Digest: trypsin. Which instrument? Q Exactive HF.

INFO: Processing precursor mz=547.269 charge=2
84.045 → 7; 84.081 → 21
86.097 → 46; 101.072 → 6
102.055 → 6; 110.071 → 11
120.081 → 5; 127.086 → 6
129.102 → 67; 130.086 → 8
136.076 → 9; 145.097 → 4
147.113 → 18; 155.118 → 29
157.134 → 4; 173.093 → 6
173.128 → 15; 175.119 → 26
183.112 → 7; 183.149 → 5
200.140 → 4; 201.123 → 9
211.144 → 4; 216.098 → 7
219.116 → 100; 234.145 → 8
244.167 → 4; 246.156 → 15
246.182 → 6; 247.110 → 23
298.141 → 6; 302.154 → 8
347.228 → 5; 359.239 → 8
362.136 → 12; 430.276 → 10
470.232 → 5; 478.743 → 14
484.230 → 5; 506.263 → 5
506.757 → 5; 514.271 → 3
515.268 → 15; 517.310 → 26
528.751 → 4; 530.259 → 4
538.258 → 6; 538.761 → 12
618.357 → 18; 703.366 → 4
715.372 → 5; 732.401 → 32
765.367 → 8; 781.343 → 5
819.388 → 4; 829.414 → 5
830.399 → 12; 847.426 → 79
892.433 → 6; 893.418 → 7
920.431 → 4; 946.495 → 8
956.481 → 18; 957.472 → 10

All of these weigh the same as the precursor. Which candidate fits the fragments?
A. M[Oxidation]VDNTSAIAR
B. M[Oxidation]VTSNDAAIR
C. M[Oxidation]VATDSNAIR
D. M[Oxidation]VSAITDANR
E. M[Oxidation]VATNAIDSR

Choose A, M[Oxidation]VDNTSAIAR.

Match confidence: confident
Peaks accounted for: 86.097 = imm. L/I, 175.119 = y1, 183.112 = b2-CH4SO, 216.098 = int(NT), 219.116 = a2, 246.156 = y2, 247.110 = b2, 298.141 = b3-CH4SO, 359.239 = y3, 362.136 = b3, 430.276 = y4, 515.268 = p-CH4SO²⁺, 517.310 = y5, 538.258 = p-H2O²⁺, 618.357 = y6, 715.372 = y7-NH3, 732.401 = y7, 829.414 = y8-H2O, 830.399 = y8-NH3, 847.426 = y8, 946.495 = y9